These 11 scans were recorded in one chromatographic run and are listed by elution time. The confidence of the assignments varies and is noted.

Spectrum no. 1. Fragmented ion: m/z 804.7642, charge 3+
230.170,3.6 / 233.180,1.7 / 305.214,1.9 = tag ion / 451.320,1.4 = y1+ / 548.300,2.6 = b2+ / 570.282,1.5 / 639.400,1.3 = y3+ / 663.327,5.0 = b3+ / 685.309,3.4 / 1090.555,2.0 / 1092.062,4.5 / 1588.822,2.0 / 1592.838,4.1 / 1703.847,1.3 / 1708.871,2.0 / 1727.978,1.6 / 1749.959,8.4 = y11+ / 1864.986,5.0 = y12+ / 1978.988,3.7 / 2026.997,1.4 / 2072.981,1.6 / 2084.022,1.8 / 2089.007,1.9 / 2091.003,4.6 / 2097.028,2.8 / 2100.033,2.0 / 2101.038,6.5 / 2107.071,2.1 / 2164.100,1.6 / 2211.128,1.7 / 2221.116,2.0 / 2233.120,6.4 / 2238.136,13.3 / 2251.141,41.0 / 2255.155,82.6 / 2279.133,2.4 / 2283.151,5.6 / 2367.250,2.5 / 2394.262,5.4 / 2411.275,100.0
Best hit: [TMTpro]-QDDLGK[TMTpro]GGNEESTK[TMTpro] with a sodium ion in place of a proton (+21.982 Da) (unlocalised) - tentative, 40%

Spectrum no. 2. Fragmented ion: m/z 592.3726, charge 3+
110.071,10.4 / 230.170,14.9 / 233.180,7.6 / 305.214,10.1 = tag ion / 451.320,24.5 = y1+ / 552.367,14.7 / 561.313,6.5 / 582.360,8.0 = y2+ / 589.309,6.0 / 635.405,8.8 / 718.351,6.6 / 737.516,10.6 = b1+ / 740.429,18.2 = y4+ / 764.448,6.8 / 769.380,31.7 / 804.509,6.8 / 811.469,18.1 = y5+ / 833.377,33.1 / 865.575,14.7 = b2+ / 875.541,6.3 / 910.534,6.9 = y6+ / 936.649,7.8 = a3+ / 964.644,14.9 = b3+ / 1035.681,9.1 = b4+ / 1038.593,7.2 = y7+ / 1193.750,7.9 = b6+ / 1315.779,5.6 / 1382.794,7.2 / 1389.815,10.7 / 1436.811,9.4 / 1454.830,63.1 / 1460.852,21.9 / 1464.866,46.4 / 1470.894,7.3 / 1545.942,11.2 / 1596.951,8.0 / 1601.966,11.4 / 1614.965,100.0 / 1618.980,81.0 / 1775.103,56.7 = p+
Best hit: [TMTpro]-K[TMTpro]QVAGTMK[TMTpro] - confident, 99%

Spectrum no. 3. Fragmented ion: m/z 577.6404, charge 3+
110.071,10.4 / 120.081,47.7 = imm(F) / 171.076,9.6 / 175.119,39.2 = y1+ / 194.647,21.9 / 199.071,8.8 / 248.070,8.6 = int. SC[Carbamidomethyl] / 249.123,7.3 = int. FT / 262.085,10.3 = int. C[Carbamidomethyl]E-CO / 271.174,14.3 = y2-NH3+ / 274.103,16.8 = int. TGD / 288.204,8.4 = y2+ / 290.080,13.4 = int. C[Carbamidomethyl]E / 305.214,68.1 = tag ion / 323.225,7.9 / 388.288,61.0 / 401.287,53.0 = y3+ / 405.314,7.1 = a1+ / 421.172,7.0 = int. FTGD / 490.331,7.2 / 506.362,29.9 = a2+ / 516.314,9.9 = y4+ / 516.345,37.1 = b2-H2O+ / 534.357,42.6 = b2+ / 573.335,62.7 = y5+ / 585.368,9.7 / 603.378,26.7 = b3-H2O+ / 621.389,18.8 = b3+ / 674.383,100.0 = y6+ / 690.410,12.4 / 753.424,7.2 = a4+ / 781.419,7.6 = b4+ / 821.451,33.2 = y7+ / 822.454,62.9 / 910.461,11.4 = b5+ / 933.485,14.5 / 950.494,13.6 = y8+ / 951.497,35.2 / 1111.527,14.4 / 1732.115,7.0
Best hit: K[TMTpro]TSC[Carbamidomethyl]EFTGDILR - confident, 98%

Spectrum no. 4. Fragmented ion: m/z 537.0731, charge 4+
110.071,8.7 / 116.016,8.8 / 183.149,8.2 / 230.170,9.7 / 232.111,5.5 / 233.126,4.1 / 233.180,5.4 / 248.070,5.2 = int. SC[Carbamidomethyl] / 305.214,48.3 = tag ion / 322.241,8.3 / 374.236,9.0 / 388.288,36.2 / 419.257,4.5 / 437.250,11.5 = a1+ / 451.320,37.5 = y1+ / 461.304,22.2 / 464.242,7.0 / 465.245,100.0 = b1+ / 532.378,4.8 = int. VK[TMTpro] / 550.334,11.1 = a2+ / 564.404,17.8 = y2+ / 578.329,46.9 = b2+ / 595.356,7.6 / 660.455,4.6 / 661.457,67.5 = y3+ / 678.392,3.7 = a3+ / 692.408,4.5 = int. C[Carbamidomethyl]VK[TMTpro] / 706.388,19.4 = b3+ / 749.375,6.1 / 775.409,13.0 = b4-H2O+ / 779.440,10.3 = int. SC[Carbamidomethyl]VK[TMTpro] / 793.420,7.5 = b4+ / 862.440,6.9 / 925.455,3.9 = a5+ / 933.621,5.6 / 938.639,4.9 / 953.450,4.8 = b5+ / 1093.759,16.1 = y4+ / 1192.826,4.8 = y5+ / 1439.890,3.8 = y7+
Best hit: [TMTpro]-C[Carbamidomethyl]LQSC[Carbamidomethyl]VK[TMTpro]PLK[TMTpro] - confident, 99%

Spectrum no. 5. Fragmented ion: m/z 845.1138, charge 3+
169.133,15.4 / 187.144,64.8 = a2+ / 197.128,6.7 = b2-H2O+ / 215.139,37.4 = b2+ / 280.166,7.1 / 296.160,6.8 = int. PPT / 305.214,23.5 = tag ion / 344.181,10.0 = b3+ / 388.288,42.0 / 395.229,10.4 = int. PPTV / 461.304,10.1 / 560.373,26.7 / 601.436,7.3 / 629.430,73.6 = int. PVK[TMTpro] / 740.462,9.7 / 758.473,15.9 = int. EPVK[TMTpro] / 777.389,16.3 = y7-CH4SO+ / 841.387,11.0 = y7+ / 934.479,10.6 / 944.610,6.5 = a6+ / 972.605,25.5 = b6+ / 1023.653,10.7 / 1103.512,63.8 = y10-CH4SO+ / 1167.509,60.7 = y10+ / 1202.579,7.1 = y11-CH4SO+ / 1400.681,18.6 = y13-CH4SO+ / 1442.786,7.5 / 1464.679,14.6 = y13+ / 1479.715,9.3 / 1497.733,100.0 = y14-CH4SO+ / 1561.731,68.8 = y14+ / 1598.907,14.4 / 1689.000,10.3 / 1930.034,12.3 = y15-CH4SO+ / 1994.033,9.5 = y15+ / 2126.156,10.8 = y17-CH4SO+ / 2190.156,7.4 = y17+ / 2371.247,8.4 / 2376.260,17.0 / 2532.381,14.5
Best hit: TLEPVK[TMTpro]PPTVPNDYM[Oxidation]TSPAR - fairly confident, 85%

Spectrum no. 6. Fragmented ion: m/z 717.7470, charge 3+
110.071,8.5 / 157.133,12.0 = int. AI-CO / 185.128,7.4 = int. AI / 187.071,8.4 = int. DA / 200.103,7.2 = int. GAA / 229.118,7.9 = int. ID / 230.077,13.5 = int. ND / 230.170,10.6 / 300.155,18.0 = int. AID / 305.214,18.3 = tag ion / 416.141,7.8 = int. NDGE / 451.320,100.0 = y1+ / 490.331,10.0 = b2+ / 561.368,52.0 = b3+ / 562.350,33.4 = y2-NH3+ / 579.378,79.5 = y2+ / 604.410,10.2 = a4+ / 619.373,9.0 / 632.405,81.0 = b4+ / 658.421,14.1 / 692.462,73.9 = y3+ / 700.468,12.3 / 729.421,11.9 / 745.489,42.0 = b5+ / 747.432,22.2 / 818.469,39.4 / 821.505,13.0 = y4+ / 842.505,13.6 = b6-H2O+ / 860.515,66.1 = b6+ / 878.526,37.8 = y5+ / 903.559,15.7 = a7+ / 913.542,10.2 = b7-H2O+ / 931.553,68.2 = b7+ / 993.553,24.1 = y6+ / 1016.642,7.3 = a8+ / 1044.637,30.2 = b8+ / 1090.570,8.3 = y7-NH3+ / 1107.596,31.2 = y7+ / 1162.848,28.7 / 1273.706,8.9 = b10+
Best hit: K[TMTpro]GAAIDALNDGELQK[TMTpro] - fairly confident, 90%; else [TMTpro]-KGAAIDALNDGELQK[TMTpro] - doubtful, 10%

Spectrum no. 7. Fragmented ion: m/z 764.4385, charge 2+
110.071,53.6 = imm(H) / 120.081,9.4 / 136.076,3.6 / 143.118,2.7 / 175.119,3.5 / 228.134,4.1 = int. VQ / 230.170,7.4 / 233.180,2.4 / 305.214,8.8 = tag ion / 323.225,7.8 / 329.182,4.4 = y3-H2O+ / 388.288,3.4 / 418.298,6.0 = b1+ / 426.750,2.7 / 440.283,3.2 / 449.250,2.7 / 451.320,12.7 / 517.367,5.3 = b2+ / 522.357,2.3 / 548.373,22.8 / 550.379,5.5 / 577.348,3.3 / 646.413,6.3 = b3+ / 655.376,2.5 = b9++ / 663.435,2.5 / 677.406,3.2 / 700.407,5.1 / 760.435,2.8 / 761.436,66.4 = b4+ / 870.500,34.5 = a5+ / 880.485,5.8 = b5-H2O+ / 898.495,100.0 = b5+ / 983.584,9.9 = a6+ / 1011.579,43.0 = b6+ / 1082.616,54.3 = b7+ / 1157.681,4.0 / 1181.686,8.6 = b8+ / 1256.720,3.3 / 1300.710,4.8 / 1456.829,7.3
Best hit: [TMTpro]-LVEDHLAVQSL - confident, 99%

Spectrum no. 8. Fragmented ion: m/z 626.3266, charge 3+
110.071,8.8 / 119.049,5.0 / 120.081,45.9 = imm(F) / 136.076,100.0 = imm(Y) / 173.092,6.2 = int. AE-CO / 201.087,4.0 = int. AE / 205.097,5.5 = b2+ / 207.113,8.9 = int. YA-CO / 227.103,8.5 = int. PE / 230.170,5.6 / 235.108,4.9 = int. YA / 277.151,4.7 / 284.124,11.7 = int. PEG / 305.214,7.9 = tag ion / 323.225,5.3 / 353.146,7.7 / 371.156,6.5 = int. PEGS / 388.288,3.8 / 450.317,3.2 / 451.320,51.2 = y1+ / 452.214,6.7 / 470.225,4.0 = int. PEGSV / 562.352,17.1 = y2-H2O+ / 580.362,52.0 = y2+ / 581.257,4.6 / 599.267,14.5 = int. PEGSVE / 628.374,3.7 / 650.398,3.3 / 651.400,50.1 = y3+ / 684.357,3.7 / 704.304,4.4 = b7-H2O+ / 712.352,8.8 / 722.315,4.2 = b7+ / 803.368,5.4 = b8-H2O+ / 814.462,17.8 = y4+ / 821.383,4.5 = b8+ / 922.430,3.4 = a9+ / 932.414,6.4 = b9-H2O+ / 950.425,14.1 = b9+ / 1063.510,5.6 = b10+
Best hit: FGFPEGSVELYAEK[TMTpro] - confident, 99%

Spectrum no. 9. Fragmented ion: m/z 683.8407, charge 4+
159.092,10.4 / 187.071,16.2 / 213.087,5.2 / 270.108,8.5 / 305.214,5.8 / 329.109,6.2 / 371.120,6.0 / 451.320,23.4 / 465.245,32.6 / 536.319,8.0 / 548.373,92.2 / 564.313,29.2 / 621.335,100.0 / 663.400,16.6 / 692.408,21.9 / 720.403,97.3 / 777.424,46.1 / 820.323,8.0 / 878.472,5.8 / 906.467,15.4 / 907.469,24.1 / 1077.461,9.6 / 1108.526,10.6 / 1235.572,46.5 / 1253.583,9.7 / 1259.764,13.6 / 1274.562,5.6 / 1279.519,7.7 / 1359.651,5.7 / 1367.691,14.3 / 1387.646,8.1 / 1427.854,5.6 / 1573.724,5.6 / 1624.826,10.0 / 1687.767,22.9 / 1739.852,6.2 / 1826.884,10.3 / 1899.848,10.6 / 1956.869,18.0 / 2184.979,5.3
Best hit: no peptide assigned

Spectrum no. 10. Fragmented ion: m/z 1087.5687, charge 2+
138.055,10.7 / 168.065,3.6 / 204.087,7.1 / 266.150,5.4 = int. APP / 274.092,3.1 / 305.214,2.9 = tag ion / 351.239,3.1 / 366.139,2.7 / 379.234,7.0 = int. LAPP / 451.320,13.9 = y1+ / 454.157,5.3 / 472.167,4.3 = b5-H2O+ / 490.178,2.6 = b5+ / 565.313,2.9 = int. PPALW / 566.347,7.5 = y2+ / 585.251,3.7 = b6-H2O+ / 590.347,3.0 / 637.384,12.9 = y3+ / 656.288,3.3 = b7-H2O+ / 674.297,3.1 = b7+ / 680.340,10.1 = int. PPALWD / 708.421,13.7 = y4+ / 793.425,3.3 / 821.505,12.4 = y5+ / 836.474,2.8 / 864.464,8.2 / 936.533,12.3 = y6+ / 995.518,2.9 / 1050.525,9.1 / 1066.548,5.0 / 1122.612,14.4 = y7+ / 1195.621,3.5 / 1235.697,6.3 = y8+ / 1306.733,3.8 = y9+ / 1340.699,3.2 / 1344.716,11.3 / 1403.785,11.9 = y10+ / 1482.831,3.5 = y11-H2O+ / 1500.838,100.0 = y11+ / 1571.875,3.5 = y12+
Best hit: ESDTGLAPPALWDLAADK[TMTpro] - confident, 99%

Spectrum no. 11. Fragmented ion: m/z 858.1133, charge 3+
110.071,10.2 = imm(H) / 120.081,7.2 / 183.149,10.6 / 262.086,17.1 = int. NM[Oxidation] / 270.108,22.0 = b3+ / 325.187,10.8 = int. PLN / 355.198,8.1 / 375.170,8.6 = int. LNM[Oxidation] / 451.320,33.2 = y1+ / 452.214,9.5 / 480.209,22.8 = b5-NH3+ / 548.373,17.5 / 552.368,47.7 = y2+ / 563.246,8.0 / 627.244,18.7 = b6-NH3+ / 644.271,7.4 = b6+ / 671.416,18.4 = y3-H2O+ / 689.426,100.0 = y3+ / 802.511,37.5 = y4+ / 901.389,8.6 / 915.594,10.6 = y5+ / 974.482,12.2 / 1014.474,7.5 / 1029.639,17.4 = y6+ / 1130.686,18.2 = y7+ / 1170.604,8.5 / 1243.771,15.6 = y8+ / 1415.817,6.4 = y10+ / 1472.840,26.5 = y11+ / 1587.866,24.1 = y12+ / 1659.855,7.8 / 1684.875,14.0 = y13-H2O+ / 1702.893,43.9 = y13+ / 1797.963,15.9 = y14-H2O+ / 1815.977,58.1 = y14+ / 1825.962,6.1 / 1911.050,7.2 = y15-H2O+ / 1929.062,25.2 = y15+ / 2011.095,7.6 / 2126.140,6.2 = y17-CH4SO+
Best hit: DGPLNM[Oxidation]ILDDGGDLTNLIHTK[TMTpro] - confident, 99%

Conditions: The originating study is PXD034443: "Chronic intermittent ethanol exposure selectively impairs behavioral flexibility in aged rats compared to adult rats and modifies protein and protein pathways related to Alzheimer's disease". The biological material was derived from Rattus norvegicus. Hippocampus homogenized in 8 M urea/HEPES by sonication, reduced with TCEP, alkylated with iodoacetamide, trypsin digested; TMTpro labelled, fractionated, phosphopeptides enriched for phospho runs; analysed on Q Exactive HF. Enzyme: trypsin. These spectra were measured on Q Exactive HF.